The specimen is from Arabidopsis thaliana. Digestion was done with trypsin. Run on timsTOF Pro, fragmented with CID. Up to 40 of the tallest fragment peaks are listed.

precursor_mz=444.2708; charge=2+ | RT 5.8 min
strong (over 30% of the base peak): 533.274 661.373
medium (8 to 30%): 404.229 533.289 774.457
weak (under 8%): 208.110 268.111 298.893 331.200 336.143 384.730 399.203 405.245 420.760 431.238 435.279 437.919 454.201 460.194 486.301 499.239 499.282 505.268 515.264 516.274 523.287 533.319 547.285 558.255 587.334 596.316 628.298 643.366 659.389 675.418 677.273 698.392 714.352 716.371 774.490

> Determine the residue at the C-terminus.
Residue: arginine (R).

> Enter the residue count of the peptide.
Its length is 7 residues.

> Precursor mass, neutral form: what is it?
The calculation (m/z − 1.00728) × 2 returns 886.527 Da.

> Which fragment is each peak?
404.23,y3 +TQR
533.27,y4 +E
661.37,y5 +K
774.46,y6 +I
515.26,y4-18

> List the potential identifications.
IIKETQR
Confidence: 85%

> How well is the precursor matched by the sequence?
From the calculated m/z, 444.2691, an error of +3.9 ppm follows.